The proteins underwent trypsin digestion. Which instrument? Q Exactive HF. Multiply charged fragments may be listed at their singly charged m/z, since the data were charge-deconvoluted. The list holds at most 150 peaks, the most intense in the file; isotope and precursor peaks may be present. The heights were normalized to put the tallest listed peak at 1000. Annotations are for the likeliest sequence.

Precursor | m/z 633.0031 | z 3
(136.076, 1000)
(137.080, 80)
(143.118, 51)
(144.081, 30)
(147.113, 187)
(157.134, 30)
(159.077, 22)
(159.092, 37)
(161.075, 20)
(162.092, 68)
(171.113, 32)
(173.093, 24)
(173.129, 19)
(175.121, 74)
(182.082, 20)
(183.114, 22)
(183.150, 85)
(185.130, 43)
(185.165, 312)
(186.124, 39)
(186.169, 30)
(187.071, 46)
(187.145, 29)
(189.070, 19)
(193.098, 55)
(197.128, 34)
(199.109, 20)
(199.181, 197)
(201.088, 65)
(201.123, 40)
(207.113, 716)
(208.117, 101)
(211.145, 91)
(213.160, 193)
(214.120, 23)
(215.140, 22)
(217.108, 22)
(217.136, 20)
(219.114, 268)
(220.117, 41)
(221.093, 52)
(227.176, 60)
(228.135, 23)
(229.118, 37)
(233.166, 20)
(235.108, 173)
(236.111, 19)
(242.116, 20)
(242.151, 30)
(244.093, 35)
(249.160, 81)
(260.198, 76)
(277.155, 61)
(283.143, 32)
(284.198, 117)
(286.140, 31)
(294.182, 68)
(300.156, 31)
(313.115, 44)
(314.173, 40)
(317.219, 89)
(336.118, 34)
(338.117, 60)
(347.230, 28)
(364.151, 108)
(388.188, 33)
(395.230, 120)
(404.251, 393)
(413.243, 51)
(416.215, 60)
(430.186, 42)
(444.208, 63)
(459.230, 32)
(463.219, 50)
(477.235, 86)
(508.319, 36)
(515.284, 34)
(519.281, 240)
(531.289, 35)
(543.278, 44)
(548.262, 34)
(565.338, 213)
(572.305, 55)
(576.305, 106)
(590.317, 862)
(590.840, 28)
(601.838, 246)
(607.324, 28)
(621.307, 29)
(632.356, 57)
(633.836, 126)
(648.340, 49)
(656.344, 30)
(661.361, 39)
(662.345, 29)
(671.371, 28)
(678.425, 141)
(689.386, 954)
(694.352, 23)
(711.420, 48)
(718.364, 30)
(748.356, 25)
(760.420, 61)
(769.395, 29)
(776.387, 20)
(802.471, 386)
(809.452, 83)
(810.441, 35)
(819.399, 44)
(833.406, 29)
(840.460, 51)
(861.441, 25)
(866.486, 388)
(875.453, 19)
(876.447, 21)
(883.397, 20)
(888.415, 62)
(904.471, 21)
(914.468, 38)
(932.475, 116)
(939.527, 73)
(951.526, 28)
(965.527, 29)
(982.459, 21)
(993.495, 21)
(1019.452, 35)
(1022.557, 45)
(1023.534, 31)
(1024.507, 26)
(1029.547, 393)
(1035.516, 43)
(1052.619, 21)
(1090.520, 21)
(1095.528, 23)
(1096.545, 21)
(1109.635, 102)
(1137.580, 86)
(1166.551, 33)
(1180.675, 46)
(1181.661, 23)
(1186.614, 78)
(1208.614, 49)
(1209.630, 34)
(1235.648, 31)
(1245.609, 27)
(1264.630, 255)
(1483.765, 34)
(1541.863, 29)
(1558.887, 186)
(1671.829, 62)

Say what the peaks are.
y1 +K (147.113), y2 +L (260.198), y3 +G (317.219), y4 +S (404.251), y5 +D (519.281), y6 +A (590.317), y8 +LV (802.471), y9 +Y (965.527), y10 +G (1022.557), y11 +N(deam) (1137.580), y13++ +LA (661.361), b2 +VL (213.160), b3 +A (284.198), b4 +E (413.243), b5 +Y (576.305), b6 +L (689.386), b7 +A (760.420), b8 +N(deam) (875.453), b9 +G (932.475), b10 +Y (1095.528), b11 +L (1208.614), y6-H2O (572.305), b4-H2O (395.230), b6-H2O (671.371), b9-H2O (914.468), a2 (185.165), int(VA-CO) (143.118), int(LA-CO) (157.134), int(AN(deam)-CO) (159.077), int(VA) (171.113), int(AE-CO) (173.093), int(LA) (185.130), int(AN(deam)) (187.071), int(GY-CO) (193.098), int(AE) (201.088), int(GY) (221.093), int(AN(deam)G) (244.093), int(YL-CO) (249.160), int(YL) (277.155), int(VAD) (286.140), int(LAN(deam)) (300.156), int(LAE) (314.173), int(N(deam)GY) (336.118), int(AEY) (364.151), int(YLAN(deam)) (463.219), int(LAEY) (477.235), imm Y (136.076), imm Y M+1 (137.080), a2 M+1 (186.169)

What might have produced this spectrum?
{"VLAEYLAN(deam)GYLVADSGLK": "secure"}

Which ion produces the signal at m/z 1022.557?
The ion y10 gives the peak at m/z 1022.557; it corresponds to the last 10 residues (GYLVADSGLK), charge 1+.

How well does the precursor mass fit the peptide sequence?
Calc. m/z 633.0033, error -0.3 ppm.